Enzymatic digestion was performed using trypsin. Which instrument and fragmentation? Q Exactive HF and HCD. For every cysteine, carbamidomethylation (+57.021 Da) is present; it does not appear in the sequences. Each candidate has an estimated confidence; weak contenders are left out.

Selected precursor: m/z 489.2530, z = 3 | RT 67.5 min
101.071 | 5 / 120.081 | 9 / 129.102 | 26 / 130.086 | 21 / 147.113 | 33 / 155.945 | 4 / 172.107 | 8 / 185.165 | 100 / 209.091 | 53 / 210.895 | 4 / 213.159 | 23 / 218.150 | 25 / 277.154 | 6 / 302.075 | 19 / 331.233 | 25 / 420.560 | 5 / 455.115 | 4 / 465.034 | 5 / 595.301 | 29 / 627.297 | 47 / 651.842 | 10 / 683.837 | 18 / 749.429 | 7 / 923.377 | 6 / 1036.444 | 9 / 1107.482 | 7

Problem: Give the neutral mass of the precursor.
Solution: Multiplying (m/z − 1.00728) by 3 gives a neutral mass of 1464.737 Da.

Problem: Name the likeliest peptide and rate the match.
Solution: VLNQM[Oxidation]DRFDLAK [99%]

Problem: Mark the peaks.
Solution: 101.07 = immonium Q, 120.08 = immonium F, 129.10 = y1-H2O, 130.09 = y1-NH3, 147.11 = y1, 185.17 = a2, 213.16 = b2, 218.15 = y2, 331.23 = y3, 595.30 = y10-CH4SO 2+, 627.30 = y10 2+, 651.84 = y11-CH4SO 2+, 683.84 = y11 2+, 749.43 = y6

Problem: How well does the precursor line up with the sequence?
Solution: Error -1.6 ppm vs. calculated m/z 489.2538.

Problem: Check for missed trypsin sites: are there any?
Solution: Missed cleavages: 1; C-terminal to R7.